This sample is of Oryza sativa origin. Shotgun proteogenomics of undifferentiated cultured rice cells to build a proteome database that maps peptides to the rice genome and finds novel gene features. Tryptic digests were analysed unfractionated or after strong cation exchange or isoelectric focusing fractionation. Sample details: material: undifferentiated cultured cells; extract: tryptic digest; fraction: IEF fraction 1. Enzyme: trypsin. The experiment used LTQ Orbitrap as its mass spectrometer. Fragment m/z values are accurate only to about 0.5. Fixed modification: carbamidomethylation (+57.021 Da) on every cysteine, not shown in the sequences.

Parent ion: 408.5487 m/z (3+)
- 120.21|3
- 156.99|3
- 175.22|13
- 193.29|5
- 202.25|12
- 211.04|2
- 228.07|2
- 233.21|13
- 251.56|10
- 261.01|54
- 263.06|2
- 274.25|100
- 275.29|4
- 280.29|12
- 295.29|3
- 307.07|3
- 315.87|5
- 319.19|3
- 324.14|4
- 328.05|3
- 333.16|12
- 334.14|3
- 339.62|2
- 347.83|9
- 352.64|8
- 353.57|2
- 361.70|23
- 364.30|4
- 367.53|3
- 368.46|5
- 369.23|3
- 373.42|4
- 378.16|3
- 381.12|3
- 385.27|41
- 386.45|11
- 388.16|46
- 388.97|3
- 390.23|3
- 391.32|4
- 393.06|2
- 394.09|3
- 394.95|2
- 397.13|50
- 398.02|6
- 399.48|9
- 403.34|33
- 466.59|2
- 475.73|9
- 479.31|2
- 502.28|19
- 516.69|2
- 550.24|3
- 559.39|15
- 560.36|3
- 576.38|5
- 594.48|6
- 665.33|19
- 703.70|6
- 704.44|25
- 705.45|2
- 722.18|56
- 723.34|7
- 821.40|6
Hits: {"EHLVDAGVEVR": "firm, 99%"}
Modified residues: none; Bonds covered: 7 of 10; Precursor neutral mass: 1222.624 Da
Peak labels: 175.22 -> y1, 274.25 -> y2, 403.34 -> y3, 202.25 -> y3²⁺, 502.28 -> y4, 559.39 -> y5, 280.29 -> y5²⁺, 315.87 -> y6²⁺, 373.42 -> y7²⁺, 594.48 -> b5, 665.33 -> b6, 333.16 -> b6²⁺, 722.18 -> b7, 361.70 -> b7²⁺, 821.40 -> b8, 475.73 -> b9²⁺, 385.27 -> y3-H2O, 704.44 -> b7-H2O, 352.64 -> b7-H2O²⁺, 386.45 -> y3-H2O iso1, 560.36 -> y5 iso1, 705.45 -> b7-H2O iso1, 723.34 -> b7 iso1